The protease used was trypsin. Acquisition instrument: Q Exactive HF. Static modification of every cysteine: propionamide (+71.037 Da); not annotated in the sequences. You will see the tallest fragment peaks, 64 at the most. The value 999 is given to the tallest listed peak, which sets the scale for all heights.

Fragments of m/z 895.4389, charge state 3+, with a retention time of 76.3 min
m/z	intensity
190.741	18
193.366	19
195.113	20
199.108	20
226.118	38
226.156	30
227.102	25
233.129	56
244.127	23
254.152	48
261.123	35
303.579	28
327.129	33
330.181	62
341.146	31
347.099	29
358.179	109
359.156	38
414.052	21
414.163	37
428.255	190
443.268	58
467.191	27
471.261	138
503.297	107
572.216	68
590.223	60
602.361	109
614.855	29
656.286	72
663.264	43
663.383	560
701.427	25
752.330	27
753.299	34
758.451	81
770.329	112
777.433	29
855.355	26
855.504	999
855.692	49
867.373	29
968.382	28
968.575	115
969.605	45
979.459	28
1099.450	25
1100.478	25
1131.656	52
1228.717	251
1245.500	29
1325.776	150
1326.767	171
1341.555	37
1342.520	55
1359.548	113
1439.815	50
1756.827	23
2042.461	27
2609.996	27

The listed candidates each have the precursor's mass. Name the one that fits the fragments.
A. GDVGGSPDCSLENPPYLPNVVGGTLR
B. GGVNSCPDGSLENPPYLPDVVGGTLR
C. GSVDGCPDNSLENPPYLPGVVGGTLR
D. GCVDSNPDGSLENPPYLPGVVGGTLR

The answer is GSVDGCPDNSLENPPYLPGVVGGTLR, option C. The b and y ions that match come to 3 for A, 3 for B, 17 for C and 15 for D.

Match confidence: 99%
Fragment annotation: y9+ at 855.504, y13++ at 663.383, y12+ at 1228.717, y9++ at 428.255, internal PPYL at 471.261, y10+ at 968.575, b13+ at 1359.548, y6+ at 602.361, internal PPY at 358.179, y5+ at 503.297, y8+ at 758.451, internal PDNSLE at 656.286, b6-H2O+ at 572.216, b6+ at 590.223, internal PY-CO at 233.129, b13-NH3+ at 1342.520, y11+ at 1131.656, y14+ at 1439.815, internal PGV at 254.152, b3-H2O+ at 226.118, b4+ at 359.156, internal PDNS at 414.163, b13-H2O+ at 1341.555, internal PY at 261.123, internal PDN at 327.129, b4-H2O+ at 341.146, y12++ at 614.855, b12+ at 1245.500, internal DGC at 347.099, b11-NH3+ at 1099.450, y7+ at 701.427, b3+ at 244.127, internal PP at 195.113